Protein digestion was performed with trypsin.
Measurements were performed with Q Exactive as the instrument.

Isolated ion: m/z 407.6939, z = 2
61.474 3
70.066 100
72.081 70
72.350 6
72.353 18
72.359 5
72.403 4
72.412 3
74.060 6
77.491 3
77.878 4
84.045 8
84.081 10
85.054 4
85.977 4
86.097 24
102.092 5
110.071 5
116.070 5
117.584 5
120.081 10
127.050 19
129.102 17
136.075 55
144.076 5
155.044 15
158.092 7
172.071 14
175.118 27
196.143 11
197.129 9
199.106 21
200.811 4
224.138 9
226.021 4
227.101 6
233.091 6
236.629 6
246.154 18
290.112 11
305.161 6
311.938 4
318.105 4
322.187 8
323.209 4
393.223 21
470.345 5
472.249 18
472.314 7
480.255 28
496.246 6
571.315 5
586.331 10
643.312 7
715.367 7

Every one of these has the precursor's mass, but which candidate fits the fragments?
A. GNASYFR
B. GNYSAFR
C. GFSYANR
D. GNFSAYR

B, sequence GNYSAFR. b and y ion matches: 4 for A, 6 for B, 1 for C and 4 for D.

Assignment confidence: very high
Identified fragments:
m/z 120.081: imm F
m/z 136.075: imm Y
m/z 144.076: a2
m/z 155.044: b2-NH3
m/z 158.092: y1-NH3
m/z 172.071: b2
m/z 175.118: y1
m/z 305.161: y2-NH3
m/z 318.105: b3-NH3
m/z 322.187: y2
m/z 393.223: y3
m/z 480.255: y4
m/z 643.312: y5